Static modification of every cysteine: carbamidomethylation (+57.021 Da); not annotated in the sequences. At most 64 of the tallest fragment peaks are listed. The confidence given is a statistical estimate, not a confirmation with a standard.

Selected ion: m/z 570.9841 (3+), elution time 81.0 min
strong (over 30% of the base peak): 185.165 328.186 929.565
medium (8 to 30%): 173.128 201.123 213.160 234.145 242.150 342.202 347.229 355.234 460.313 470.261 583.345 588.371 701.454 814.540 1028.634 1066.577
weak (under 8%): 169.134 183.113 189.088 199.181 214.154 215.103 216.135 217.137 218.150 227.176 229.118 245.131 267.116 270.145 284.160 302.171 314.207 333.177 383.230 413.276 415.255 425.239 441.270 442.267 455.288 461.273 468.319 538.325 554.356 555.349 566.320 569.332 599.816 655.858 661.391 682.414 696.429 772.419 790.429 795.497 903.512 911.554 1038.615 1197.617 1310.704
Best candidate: VTSILMYIESIKDAK
Est. probability: 0.90
Mods: none
Molecular formula: C77H131N17O24S
Mass error: +1.8 ppm
Intensity explained: 14%
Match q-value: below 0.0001
Organism: Entamoeba histolytica
Precursor neutral mass: 1709.930 Da
Order not shown by the fragments: V1-T2, S3-I4, S10-I11, A14-K15
Ions assigned: 173.128 -> a2 | 201.123 -> b2 | 1066.577 -> y9 | 903.512 -> y8 | 790.429 -> y7 | 1197.617 -> y10 | 218.150 -> y2 | 661.391 -> y6 | 183.113 -> b2-H2O | 461.273 -> y4 | 270.145 -> b3-H2O | 1310.704 -> y11 | 772.419 -> y7-H2O | 655.858 -> y11^2 | 333.177 -> y3 | 383.230 -> b4-H2O
Further peaks fit a co-eluting peptide: LVDLIQIISK/2 at m/z 571.36, with 213.160 -> b2 | 234.145 -> y2 | 328.186 -> b3 | 347.229 -> y3 | 441.270 -> b4 | 460.313 -> y4 | 554.356 -> b5 | 588.371 -> y5 | 682.414 -> b6 | 701.454 -> y6 | 795.497 -> b7 | 814.540 -> y7 | 929.565 -> y8 | 1028.634 -> y9

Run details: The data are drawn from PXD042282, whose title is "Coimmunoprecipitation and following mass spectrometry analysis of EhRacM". The sample was taken from Entamoeba histolytica HM-1:IMSS. Sample conditions: strain: HM-1:IMSS; material: trophozoites; genotype: empty vector (pEhEx-HA mock); treatment: DSP crosslinking; medium: BIS medium; extract: anti-HA co-immunoprecipitation eluate. Digestion of the proteins employed trypsin. These spectra were measured on Orbitrap Fusion Lumos.